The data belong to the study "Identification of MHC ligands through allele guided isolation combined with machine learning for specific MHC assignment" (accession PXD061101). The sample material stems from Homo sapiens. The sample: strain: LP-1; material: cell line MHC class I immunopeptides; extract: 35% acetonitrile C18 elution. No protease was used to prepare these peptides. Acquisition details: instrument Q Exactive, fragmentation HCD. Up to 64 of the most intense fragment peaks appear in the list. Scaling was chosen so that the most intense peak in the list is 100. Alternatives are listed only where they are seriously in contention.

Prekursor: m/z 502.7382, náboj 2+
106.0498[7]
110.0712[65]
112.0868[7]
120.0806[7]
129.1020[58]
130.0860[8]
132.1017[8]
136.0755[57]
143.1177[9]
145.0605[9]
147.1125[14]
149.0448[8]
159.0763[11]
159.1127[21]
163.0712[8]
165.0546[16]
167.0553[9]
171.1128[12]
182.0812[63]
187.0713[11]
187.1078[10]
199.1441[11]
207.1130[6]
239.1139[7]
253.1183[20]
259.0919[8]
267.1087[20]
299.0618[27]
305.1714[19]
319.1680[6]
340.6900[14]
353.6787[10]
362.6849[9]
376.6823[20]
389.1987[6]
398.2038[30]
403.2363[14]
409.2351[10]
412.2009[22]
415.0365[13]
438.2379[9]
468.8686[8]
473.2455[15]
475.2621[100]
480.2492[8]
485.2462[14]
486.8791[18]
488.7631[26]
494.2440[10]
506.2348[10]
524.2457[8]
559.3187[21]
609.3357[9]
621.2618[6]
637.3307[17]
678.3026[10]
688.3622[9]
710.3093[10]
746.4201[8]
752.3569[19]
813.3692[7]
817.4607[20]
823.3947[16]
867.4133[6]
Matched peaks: y1 +Y 182.0812, y2 +A 253.1183, y7 867.4133, b2 +HE 267.1087, b4 +KE 524.2457, b5 +I 637.3307, b5^2+ 319.1680, b6 +D 752.3569, b6^2+ 376.6823, b7 +A 823.3947, b7^2+ 412.2009, b4-H2O 506.2348, a2 239.1139, a5 609.3357, immonium H 110.0712, immonium Y 136.0755
Call: HEKEIDAY [near certain]
Mods: none; Chemical formula: C44H65N11O16; Precursor mass error: +0.8 ppm; Share of listed intensity explained: 34%; Bond coverage: 6 of 7; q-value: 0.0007; Source protein: Receptor expression-enhancing protein 4 (REEP4, Q9H6H4); Protein's organism: Homo sapiens; Measured neutral mass: 1003.462 Da